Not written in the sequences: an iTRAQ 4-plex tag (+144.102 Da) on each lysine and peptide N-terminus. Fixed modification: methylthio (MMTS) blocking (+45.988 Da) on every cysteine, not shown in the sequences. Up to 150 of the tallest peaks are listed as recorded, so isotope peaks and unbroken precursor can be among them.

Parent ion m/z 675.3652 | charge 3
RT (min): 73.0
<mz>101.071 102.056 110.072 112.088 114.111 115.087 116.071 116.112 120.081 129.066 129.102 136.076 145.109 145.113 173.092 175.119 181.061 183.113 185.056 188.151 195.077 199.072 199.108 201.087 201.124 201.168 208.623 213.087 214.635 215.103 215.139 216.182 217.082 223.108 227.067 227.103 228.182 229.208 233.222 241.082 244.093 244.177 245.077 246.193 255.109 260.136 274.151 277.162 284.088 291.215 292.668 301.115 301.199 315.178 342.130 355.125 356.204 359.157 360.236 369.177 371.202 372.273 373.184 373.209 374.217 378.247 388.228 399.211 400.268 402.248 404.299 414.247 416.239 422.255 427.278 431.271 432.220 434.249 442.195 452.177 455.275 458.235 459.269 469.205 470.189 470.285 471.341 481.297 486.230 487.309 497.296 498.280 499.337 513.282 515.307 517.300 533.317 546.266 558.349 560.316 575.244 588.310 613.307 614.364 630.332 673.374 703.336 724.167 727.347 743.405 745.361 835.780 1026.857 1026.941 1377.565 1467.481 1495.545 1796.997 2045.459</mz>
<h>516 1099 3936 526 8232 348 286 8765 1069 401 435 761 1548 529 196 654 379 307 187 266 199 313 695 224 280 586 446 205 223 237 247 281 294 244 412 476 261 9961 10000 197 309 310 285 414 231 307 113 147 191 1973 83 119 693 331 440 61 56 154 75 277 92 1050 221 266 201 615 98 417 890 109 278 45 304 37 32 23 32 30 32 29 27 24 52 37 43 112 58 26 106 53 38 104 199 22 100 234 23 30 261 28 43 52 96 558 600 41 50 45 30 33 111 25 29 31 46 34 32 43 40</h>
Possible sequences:
- VGVVDEVVPEDQVHSK [confident, 99%]
PTMs: only the fixed ones | Formula: C83[13C]6H146N22[15N]2O29 | Calculated monoisotopic mass: 2023.0830 Da | Cleavages seen: 9 of 15 | From protein: Enoyl-CoA delta isomerase 1, mitochondrial (Eci1, P42125) | Organism: Mus musculus | Precursor neutral mass: 2023.074 Da | Order not fixed by the main ion series: V7-V13
Peak identities:
ion	m/z
tag reporter	116.11
tag reporter	114.11
imm. H	110.07
y1	291.22
intact tag	145.11
imm. E	102.06
a3	372.27
b3	400.27
b2	301.20
y2	378.25
b5	614.36
imm. Q	101.07
internal PED	342.13
b1	244.18
a1	216.18
b4	499.34
y3-NH3	498.28
y3	515.31
y2-H2O	360.24
a4	471.34
internal PEDQ	470.19
y3-H2O	497.30
b6	743.41

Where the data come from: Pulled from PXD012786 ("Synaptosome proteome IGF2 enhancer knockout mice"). The sample was obtained from Mus musculus. Digestion of the proteins employed trypsin. Run on Q Exactive.